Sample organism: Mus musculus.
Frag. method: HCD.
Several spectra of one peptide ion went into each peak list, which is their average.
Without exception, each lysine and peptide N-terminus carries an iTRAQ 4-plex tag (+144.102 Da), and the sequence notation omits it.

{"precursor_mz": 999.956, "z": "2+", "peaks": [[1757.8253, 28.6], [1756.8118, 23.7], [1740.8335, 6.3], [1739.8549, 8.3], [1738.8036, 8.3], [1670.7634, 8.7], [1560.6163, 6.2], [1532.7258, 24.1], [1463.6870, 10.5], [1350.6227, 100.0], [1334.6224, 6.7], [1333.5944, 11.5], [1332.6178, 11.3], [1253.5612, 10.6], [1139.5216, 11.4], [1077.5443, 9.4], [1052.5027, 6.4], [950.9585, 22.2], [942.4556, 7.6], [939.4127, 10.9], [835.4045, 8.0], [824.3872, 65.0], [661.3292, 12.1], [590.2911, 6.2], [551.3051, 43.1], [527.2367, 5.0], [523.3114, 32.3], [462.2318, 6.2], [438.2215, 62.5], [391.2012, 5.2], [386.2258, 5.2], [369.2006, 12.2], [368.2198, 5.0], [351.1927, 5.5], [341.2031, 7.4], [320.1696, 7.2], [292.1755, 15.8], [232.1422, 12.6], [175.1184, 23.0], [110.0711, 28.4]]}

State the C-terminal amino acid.
Arginine [R].

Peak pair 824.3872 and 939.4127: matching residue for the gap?
Observed difference: 115.0255. Matching residue: aspartate (D). Residue mass: 115.0269.

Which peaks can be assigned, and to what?
immonium H	110.0711
y1	175.1184
b1	232.1422
a2	341.2031
b2-H2O	351.1927
b2	369.2006
y3	391.2012
b3-H3PO4	438.2215
y4	462.2318
b4-H3PO4	551.3051
y5	590.2911
y6	661.3292
y7	824.3872
y15-H3PO4++	835.4045
y8	939.4127
prec-H3PO4++	950.9585
y9	1052.5027
b9-H3PO4	1077.5443
y10	1139.5216
y11	1253.5612
y12-H2O	1332.6178
y12-NH3	1333.5944
y12	1350.6227
y13	1463.6870
y14-H3PO4	1532.7258

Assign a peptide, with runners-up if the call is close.
SHS[Phospho]LPNSLDYAQASER, very strong

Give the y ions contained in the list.
y1, y3, y4, y5, y6, y7, y8, y9, y10, y11, y12 and y13.

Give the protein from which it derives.
Regulator of microtubule dynamics protein 3 (Rmdn3, Q3UJU9), residues 44 to 59.